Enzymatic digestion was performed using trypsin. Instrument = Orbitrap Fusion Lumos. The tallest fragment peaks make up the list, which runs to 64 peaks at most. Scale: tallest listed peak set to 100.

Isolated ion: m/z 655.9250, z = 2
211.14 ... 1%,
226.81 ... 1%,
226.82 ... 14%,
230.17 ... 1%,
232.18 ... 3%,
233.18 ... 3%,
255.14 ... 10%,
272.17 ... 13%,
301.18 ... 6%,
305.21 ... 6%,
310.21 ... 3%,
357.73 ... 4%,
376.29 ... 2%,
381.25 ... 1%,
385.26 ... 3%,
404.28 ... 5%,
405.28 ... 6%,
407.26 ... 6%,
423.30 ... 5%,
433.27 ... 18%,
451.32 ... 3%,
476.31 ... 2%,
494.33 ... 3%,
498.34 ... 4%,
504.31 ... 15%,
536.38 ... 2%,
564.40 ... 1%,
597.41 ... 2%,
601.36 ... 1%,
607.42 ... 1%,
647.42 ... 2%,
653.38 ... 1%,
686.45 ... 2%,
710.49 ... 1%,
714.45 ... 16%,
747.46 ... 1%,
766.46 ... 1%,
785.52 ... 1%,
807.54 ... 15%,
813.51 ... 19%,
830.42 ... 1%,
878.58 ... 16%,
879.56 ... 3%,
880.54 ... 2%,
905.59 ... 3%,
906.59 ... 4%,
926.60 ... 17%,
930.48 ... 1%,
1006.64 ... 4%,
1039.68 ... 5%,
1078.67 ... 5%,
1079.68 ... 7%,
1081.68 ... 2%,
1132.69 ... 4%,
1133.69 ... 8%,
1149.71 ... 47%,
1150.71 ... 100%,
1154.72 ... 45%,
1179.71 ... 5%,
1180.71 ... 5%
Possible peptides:
- (+304.21)-QAPLVLIPR [0.99]
Modifications: a TMTpro tag on the N-terminus
Elemental formula: C55[13C]7H108N14[15N]2O14
Error: -4.0 ppm
Explained intensity: 38%
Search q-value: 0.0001
Order taken from the database: P8-R9
Interpreted peaks:
m/z 255.14: y(2)-NH3
m/z 272.17: y(2)
m/z 305.21: tag ion
m/z 310.21: internal PLV
m/z 381.25: internal APLV
m/z 385.26: y(3)
m/z 405.28: a(1)
m/z 423.30: internal PLVL
m/z 433.27: b(1)
m/z 476.31: a(2)
m/z 498.34: y(4)
m/z 504.31: b(2)
m/z 536.38: internal PLVLI
m/z 597.41: y(5)
m/z 601.36: b(3)
m/z 647.42: precursor-NH3++
m/z 686.45: a(4)
m/z 710.49: y(6)
m/z 714.45: b(4)
m/z 785.52: a(5)
m/z 807.54: y(7)
m/z 813.51: b(5)
m/z 878.58: y(8)
m/z 926.60: b(6)
m/z 1039.68: b(7)